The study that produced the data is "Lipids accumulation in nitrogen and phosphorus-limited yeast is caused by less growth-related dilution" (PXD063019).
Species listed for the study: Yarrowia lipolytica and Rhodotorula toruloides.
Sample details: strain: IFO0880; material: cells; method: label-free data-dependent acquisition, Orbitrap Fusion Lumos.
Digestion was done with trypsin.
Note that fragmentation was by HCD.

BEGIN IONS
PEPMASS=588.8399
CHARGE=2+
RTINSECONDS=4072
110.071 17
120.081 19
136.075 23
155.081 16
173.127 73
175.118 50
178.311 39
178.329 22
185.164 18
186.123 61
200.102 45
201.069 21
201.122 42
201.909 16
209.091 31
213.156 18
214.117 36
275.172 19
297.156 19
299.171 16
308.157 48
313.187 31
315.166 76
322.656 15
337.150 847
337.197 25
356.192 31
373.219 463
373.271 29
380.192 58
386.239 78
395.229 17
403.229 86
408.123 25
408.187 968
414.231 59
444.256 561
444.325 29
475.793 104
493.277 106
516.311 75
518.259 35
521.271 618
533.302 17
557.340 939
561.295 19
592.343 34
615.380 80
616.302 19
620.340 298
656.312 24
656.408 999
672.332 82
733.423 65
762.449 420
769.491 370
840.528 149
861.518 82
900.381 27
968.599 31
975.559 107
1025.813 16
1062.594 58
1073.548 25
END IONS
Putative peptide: [Gln->pyro-Glu]-QPQALVLAPTR, secure
PTMs: cyclisation to pyroglutamate on the N-terminus
Molecular formula: C53H89N15O15
Monoisotopic mass: 1175.6663 Da
Share of listed intensity explained: 77%
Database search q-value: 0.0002
Annotated peaks: y6 (656.408), b4 (408.187), y5 (557.340), b3 (337.150), b5 (521.271), y4 (444.256), y3 (373.219), y7 (769.491), b6 (620.340), y8 (840.528), a5 (493.277), y9-H2O 2+ (475.793), b7 (733.423), a4 (380.192), y1 (175.118), QA internal (200.102), a6 (592.343), b2 (209.091), QAL internal (313.187), y3-NH3 (356.192), PQA internal (297.156)
Probably mixed in: LSNVFVIGAGAK, charge 2, m/z 588.34; its peaks: b2 (201.122), y3 (275.172), b3 (315.166), y5 (403.229), b4 (414.231), y6 (516.311), y7 (615.380), y8 (762.449), y9 (861.518), y10 (975.559), y11 (1062.594)